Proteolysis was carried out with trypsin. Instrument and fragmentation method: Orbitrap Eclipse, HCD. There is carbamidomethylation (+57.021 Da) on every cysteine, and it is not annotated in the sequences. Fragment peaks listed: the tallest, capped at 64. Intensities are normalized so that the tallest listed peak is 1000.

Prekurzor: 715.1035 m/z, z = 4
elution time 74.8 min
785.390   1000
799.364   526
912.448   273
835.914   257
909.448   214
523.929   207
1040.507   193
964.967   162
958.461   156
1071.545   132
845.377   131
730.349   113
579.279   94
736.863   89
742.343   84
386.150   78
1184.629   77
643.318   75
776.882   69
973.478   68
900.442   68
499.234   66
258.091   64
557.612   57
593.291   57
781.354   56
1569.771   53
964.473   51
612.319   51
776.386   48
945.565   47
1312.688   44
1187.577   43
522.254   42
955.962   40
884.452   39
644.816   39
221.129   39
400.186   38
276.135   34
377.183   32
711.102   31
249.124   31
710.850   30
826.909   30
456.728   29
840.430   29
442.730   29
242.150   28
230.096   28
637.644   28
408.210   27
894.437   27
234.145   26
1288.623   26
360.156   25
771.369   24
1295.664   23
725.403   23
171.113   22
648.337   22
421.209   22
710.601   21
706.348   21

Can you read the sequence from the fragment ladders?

For precursor m/z 715.1035 and charge 4+: neutral mass 2856.385 Da.

y ladder as read from the C-terminus, with water plus a proton (19.018) as the base:
y2 234.145: +215.127 = perhaps K + S (order unknown)
y4 408.210: +174.065 = a gap consistent with S + S
y5 522.254: +114.044 = N
y6 593.291: +71.037 = A
y7 730.349: +137.058 = H
y8 845.377: +115.028 = D
y9 958.461: +113.084 = L/I
y10 1071.545: +113.084 = L/I
y11 1184.629: +113.084 = L/I
y12 1312.688: +128.059 = Q
y14 1569.771: +257.083 = perhaps C(+57.02) + P, or E + Q (order unknown)
MH+ - last y ion: 1287.62 = a stretch that the mass alone does not identify

b series, reading in from the N-terminus, initial value a proton (1.007):
b 421.209: +420.202 = a stretch that the mass alone does not identify
b 579.279: +158.070 = perhaps A + S, or G + T (order unknown)
b 742.343: +163.064 = Y
b 799.364: +57.021 = G
b 912.448: +113.084 = L/I
b 1040.507: +128.059 = Q
b 1187.577: +147.070 = F
b 1288.623: +101.046 = T

So far the sequence reads (420.202 Da)(158.070 Da)YGLQFT(257.083 Da)QLLLDHAN(174.065 Da)(215.127 Da), with masses in place of the unread parts. L stands for leucine or isoleucine, which have the same mass.

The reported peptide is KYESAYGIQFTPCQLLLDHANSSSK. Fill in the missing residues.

KYE accounts for the 420.202 gap (calc. 420.201).
SA accounts for the 158.070 gap (calc. 158.069).
PC(+57.02) accounts for the 257.083 gap (calc. 257.083).
SS accounts for the 174.065 gap (calc. 174.064).
SK accounts for the 215.127 gap (calc. 215.127).
The whole peptide comes to 2856.375 Da, against 2856.385 measured.

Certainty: almost certain, 99%
Interpreted peaks:
ion	m/z
y2	234.145
y4	408.210
y5	522.254
y6	593.291
y7	730.349
y8	845.377
y9	958.461
y10	1071.545
y11	1184.629
y12	1312.688
y13²⁺	736.863
y14	1569.771
y14²⁺	785.390
y14³⁺	523.929
y15²⁺	835.914
y15³⁺	557.612
y16²⁺	909.448
y17²⁺	973.478
b3	421.209
b5	579.279
b6	742.343
b7	799.364
b7²⁺	400.186
b8	912.448
b8²⁺	456.728
b9	1040.507
b10	1187.577
b11	1288.623
b11²⁺	644.816
y12-NH3	1295.664
y12-NH3²⁺	648.337
y14-H2O²⁺	776.386
y14-NH3²⁺	776.882
y15-H2O²⁺	826.909
y16-H2O²⁺	900.442
y17-H2O²⁺	964.473
y17-NH3²⁺	964.967
b7-H2O	781.354
b8-H2O	894.437
a7	771.369
a8	884.452
parent-H2O⁴⁺	710.601
parent-NH3⁴⁺	710.850
internal-GI	171.113
internal-FT-CO	221.129
internal-PC-CO	230.096
internal-IQ	242.150
internal-FT	249.124
internal-PC	258.091
internal-QF	276.135
internal-QFT	377.183
internal-PCQ	386.150
internal-PCQL	499.234
internal-PCQLL	612.319
internal-PCQLLL	725.403
parent-NH3⁴⁺ 13C	711.102